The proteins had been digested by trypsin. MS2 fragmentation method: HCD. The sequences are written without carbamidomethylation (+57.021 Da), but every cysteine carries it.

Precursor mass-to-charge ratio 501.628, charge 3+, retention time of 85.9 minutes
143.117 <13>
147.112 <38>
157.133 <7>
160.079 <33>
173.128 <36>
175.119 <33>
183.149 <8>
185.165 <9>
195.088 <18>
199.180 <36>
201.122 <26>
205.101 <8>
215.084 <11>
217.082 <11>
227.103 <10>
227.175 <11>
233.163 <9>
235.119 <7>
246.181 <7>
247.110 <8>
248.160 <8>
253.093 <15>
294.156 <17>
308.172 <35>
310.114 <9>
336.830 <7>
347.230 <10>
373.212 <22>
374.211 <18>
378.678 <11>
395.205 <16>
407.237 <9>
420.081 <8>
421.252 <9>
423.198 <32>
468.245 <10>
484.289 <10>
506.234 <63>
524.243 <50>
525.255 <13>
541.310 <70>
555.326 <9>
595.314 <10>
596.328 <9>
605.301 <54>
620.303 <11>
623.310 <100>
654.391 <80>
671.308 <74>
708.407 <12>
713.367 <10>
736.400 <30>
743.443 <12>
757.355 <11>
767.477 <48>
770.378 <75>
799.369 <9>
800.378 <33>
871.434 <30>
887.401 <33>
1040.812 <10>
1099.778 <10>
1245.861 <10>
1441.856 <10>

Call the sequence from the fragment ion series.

The precursor is at m/z 501.628, its charge is 3+, and its neutral mass is 1501.862 Da.

y ladder, read from the C-terminal end, beginning with water plus a proton (19.018):
y1 147.112: +128.094 = K
y2 248.160: +101.048 = T
y3 347.230: +99.070 = V
y4 484.289: +137.059 = H
y5 541.310: +57.021 = G
y6 654.391: +113.081 = L/I
y7 767.477: +113.086 = L/I
From the end of the y ladder to the whole peptide (MH+): 735.39 = a stretch that the mass alone does not identify

b ions, from the N-terminus, starting at a proton (1.007):
b2 253.093: +252.086 = maybe D + H; order not shown
b3 310.114: +57.021 = G
b4 423.198: +113.084 = L/I
b5 524.243: +101.045 = T
b6 623.310: +99.067 = V
b7 736.400: +113.090 = L/I

Result: <252.086>GLTVLLLGHVTK, incomplete where a mass is shown. Read L as L or I.

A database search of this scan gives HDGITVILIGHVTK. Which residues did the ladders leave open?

- HD: calculated 252.086, observed 252.086
Total: 1501.862 Da calculated, 1501.862 Da from the precursor.

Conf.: very strong
Interpreted peaks:
623.310 b6
654.391 y6
541.310 y5
506.234 b5-H2O
605.301 b6-H2O
524.243 b5
767.477 y7
147.112 y1
199.180 int. IL-CO
173.128 int. TV-CO
308.172 int. IGH
423.198 b4
736.400 b7
201.122 int. TV
195.088 int. GH
294.156 int. GHV
395.205 a4
253.093 b2
708.407 a7
227.175 int. IL
484.289 y4
347.230 y3
310.114 b3
407.237 int. IGHV
421.252 int. LIGH
248.160 y2